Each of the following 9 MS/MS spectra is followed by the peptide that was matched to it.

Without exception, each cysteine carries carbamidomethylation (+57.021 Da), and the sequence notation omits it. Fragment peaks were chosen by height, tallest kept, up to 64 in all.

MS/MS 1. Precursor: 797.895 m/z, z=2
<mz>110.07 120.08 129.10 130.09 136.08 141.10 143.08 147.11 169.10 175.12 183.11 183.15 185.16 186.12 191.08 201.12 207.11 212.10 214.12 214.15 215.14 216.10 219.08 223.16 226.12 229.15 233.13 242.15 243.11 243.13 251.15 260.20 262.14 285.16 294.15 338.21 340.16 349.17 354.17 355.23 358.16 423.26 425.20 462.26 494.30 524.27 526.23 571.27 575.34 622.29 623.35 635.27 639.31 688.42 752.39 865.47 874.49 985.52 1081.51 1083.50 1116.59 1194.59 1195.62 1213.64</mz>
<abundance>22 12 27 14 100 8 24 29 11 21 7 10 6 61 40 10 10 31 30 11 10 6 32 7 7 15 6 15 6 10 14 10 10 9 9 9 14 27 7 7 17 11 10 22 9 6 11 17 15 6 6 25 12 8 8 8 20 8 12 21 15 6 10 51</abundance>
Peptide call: SMYPNQGEIILSDK
Probability: 99%
Modifications: none | Molecular formula: C69H111N17O24S | Calculated mass: 1593.7709 Da | From protein: RWD domain-containing protein 2B (LOC118263241, A0A9R0EG77)
Matched peaks: y1-H2O 129.10, y1-NH3 130.09, imm. Y 136.08, y1 147.11, a2 191.08, b2 219.08, y2 262.14, int PNQ 340.16, y3 349.17, y4 462.26, int PNQGE 526.23, y5 575.34, int PNQGEI 639.31, y6 688.42, y8 874.49, y9-NH3 985.52, y10 1116.59, y11 1213.64

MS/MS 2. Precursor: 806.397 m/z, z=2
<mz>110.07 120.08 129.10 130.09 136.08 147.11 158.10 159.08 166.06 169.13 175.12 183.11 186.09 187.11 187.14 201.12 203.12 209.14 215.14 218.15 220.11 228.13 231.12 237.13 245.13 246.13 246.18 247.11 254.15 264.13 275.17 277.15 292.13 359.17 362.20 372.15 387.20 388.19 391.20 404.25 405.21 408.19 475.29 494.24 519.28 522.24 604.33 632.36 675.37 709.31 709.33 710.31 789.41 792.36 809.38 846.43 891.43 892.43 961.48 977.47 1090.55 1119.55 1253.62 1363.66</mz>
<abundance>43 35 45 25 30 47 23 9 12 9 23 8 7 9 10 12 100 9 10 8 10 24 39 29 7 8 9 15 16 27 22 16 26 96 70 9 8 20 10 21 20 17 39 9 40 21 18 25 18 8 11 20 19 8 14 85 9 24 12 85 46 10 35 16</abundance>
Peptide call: MVQYLMGNAEISGAK
Probability: 99%
Modifications: none | Molecular formula: C69H114N18O22S2 | Calculated mass: 1610.7796 Da | From protein: Peroxisomal biogenesis factor 3 (LOC118277924, A0A9R0DGT5)
Matched peaks: y1-H2O 129.10, y1-NH3 130.09, imm. Y 136.08, y1 147.11, int NA 186.09, y2-NH3 201.12, a2 203.12, y2 218.15, int VQ 228.13, b2 231.12, int LM 245.13, int QY-CO 264.13, y3 275.17, int YL 277.15, int QY 292.13, b3 359.17, y4 362.20, int GNAE 372.15, int VQY 391.20, int QYL 405.21, int YLM 408.19, y5 475.29, a4 494.24, b4 522.24, y6 604.33, y7 675.37, y8 789.41, y9 846.43, y10 977.47, y11 1090.55, y12 1253.62, y13-H2O 1363.66

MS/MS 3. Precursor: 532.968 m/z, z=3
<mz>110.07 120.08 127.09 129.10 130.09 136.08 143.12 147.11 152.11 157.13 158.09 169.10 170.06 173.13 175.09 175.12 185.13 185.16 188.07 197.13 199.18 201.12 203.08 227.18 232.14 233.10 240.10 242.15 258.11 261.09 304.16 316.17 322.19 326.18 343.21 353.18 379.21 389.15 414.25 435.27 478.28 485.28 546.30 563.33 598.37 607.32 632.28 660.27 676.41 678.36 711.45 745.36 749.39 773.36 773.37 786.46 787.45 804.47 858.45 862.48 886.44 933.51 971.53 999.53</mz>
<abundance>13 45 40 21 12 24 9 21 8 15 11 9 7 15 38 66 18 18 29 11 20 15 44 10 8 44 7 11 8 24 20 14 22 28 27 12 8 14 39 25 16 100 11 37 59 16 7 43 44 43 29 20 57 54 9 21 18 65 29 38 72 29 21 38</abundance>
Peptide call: VRDCELLLLAAPAR
Probability: 99%
Modifications: only the fixed ones | Molecular formula: C69H121N21O20S | Calculated mass: 1595.8817 Da
Matched peaks: b2-NH3(2+) 120.08, y1-NH3 158.09, y1 175.12, y3-NH3 326.18, y3 343.21, y4 414.25, y5 485.28, y6 598.37, a5 632.28, b5 660.27, y7 711.45, a6 745.36, b6 773.36, a7 858.45, b7 886.44, a8 971.53, b8 999.53

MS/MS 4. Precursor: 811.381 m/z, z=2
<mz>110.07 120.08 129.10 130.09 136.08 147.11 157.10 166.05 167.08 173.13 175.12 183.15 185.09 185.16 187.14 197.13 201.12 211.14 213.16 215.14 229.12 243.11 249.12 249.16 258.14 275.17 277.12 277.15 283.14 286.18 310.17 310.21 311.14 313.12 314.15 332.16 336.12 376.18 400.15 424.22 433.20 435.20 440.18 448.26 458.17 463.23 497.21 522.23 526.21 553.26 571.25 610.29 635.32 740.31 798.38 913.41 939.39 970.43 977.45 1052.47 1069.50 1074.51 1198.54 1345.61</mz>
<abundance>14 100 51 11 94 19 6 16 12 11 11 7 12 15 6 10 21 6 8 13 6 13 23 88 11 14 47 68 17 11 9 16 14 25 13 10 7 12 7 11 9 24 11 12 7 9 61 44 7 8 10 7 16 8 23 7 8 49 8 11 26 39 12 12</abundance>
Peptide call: LYFEVGDYLSCQK
Probability: 99%
Modifications: only the fixed ones | Molecular formula: C74H108N16O23S | Calculated mass: 1620.7494 Da
Matched peaks: imm. F 120.08, y1-H2O 129.10, y1-NH3 130.09, imm. Y 136.08, y1 147.11, int VG 157.10, int LS-CO 173.13, int LS 201.12, int EV 229.12, int FE-CO 249.12, a2 249.16, y2-NH3 258.14, y2 275.17, int FE 277.12, b2 277.15, int YF-CO 283.14, int YF 311.14, int GDY 336.12, b3 424.22, y3 435.20, int YFE 440.18, y4 522.23, b4 553.26, y5 635.32, y6 798.38, y7 913.41, y8 970.43, y9-NH3 1052.47, y9 1069.50, y10 1198.54, y11 1345.61

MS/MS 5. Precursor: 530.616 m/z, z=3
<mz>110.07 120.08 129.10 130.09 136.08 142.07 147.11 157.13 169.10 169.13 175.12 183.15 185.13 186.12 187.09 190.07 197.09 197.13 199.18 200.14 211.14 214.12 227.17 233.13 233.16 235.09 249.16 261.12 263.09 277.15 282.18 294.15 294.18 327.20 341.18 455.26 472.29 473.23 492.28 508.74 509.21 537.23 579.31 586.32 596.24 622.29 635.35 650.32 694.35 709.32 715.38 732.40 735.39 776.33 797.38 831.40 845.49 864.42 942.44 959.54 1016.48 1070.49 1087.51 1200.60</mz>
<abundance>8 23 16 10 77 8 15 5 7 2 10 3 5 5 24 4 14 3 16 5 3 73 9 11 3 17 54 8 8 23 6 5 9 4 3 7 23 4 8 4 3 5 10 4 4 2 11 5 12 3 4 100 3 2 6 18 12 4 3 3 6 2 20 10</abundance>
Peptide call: LYILAGQHDSPTFK
Probability: 99%
Modifications: none | Molecular formula: C74H112N18O21 | Calculated mass: 1588.8249 Da
Matched peaks: imm. H 110.07, imm. F 120.08, y1-H2O 129.10, y1-NH3 130.09, imm. Y 136.08, y1 147.11, a2 249.16, b2 277.15, y2 294.18, y4 492.28, y9(2+) 508.74, y5 579.31, y6 694.35, y7 831.40, y9 1016.48, y10-NH3 1070.49, y10 1087.51, y11 1200.60

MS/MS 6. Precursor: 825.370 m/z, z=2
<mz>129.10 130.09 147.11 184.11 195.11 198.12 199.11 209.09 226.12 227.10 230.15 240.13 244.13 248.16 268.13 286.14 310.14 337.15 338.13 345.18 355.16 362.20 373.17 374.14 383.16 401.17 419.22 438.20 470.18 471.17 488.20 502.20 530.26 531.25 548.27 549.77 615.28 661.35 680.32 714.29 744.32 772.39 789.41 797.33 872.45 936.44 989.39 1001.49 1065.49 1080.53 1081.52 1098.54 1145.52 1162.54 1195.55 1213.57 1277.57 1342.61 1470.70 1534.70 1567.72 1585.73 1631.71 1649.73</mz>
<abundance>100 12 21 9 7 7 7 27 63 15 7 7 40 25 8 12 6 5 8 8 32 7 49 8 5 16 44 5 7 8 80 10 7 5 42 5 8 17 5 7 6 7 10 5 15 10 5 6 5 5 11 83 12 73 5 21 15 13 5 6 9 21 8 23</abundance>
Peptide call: DKEDPEM(ox)QIEGNTK
Probability: 99%
Modifications: oxidation on M7 | Molecular formula: C66H108N18O29S | Calculated mass: 1648.7250 Da | From protein: Guanine nucleotide-binding protein-like 3 homolog (LOC118281266, A0A2H1W0I7)
Matched peaks: y1-H2O 129.10, y1-NH3 130.09, y1 147.11, b2-H2O 226.12, b2-NH3 227.10, y2-H2O 230.15, b2 244.13, y2 248.16, a3 345.18, b3-H2O 355.16, y3 362.20, b3 373.17, int PEM(ox) 374.14, y4 419.22, b4-H2O 470.18, b4-NH3 471.17, b4 488.20, int PEM(ox)Q 502.20, y5-H2O 530.26, y5 548.27, int PEM(ox)QI 615.28, y6 661.35, b6 714.29, int PEM(ox)QIE 744.32, y7-NH3 772.39, y7 789.41, b7-CH4SO 797.33, y8-CH4SO 872.45, y8 936.44, b8 989.39, y9-CH4SO 1001.49, y9 1065.49, y10-CH4SO 1098.54, y10-NH3 1145.52, y10 1162.54, y11-CH4SO 1213.57, y11 1277.57, y12-CH4SO 1342.61, y13-CH4SO 1470.70, y13 1534.70, prec 1649.73

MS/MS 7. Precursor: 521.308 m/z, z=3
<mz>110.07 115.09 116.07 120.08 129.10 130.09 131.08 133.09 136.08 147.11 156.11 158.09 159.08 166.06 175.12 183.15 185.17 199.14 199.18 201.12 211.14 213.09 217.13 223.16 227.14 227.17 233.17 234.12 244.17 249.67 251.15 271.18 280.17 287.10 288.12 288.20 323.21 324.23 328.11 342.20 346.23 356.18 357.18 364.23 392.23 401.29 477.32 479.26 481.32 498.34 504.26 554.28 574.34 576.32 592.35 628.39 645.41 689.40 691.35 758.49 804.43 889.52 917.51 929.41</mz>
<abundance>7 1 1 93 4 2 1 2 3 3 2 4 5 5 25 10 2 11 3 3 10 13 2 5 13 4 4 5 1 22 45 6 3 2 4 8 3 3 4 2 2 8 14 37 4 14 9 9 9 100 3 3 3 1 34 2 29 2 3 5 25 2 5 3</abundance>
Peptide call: LHLLDPDIFPLLR
Probability: 99%
Modifications: none | Molecular formula: C75H120N18O18 | Calculated mass: 1560.9028 Da
Matched peaks: imm. H 110.07, imm. F 120.08, y1-NH3 158.09, y1 175.12, int PL-CO 183.15, int LL-CO 199.18, int PL 211.14, int DP 213.09, a2 223.16, int LL 227.17, y4(2+) 249.67, b2 251.15, y2-NH3 271.18, y2 288.20, y5(2+) 323.21, int PLL 324.23, int DPD 328.11, int LLD 342.20, b3-H2O 346.23, b3 364.23, y3 401.29, b4 477.32, int HLLD 479.26, y4-NH3 481.32, y4 498.34, b5-H2O 574.34, b5 592.35, y5-NH3 628.39, y5 645.41, b6 689.40, y6 758.49, b7 804.43, b8 917.51

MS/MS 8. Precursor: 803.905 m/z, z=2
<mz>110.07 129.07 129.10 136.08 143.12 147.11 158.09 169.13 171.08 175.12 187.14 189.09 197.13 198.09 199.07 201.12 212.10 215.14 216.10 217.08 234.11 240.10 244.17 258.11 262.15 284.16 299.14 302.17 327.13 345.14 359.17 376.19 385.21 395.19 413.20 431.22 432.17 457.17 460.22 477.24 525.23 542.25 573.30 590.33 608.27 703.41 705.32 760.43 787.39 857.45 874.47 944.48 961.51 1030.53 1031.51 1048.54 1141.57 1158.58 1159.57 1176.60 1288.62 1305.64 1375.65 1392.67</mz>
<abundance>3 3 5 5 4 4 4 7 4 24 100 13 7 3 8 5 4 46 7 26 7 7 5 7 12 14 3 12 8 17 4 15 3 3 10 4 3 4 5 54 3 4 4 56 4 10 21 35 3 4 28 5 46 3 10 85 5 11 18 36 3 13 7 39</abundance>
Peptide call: TLSEQSSNGIITNSR
Probability: 99%
Modifications: none | Molecular formula: C64H111N21O27 | Calculated mass: 1605.7958 Da
Matched peaks: y1-NH3 158.09, y1 175.12, a2 187.14, int SE-CO 189.09, b2-H2O 197.13, int QS-H2O 198.09, int SE-H2O 199.07, int LS 201.12, b2 215.14, int QS 216.10, int SE 217.08, int EQ-H2O 240.10, int EQ 258.11, y2 262.15, b3-H2O 284.16, b3 302.17, int SEQ-H2O 327.13, int SEQ 345.14, y3-NH3 359.17, y3 376.19, b4-H2O 413.20, int SEQS 432.17, y4-NH3 460.22, y4 477.24, y5-NH3 573.30, y5 590.33, y6 703.41, y7 760.43, y8-NH3 857.45, y8 874.47, y9-NH3 944.48, y9 961.51, y10-H2O 1030.53, y10-NH3 1031.51, y10 1048.54, y11-H2O 1158.58, y11-NH3 1159.57, y11 1176.60, y12-NH3 1288.62, y12 1305.64, y13-NH3 1375.65, y13 1392.67

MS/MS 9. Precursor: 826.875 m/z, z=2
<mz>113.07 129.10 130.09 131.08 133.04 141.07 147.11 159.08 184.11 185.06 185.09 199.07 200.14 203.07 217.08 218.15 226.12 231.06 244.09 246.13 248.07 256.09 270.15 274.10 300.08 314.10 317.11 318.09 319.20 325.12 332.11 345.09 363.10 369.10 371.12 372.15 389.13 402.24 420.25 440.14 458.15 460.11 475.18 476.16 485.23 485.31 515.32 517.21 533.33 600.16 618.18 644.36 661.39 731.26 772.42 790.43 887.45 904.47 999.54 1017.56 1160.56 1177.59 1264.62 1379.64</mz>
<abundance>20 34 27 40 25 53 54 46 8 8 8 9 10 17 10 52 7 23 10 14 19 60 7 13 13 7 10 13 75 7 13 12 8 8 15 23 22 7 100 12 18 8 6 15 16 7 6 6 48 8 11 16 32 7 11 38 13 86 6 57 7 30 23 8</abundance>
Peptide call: GTDDSCLNEQLTTAK
Probability: 99%
Modifications: only the fixed ones | Molecular formula: C65H109N19O29S | Calculated mass: 1651.7359 Da | From protein: Protein canopy homolog 4 (LOC118262846, A0A9R0CVD5)
Matched peaks: y1-H2O 129.10, y1-NH3 130.09, a2 131.08, imm. C(cam) 133.04, b2-H2O 141.07, y1 147.11, b2 159.08, int DS-H2O 185.06, int TD-H2O 199.07, y2-H2O 200.14, int DS 203.07, int TD 217.08, y2 218.15, int DD 231.06, int NE 244.09, int SC 248.07, b3-H2O 256.09, int DDS-H2O 300.08, int TDD-H2O 314.10, int DDS 318.09, y3 319.20, int TDD 332.11, int DSC-H2O 345.09, int DSC 363.10, b4-H2O 371.12, int NEQ 372.15, b4 389.13, y4-H2O 402.24, y4 420.25, b5-H2O 458.15, b5 476.16, int LNEQ 485.23, y5-H2O 515.32, int CLNE 517.21, y5 533.33, b6-H2O 618.18, y6-NH3 644.36, y6 661.39, b7-H2O 731.26, y7-H2O 772.42, y7 790.43, y8-NH3 887.45, y8 904.47, y9-H2O 999.54, y9 1017.56, y10-NH3 1160.56, y10 1177.59, y11 1264.62, y12 1379.64

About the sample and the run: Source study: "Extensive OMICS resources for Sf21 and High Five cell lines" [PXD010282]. Organisms in this study: Spodoptera frugiperda and Trichoplusia ni. The peptides result from digestion with trypsin. Fragment m/z values are singly charged equivalents where a charge could be assigned, and as recorded otherwise.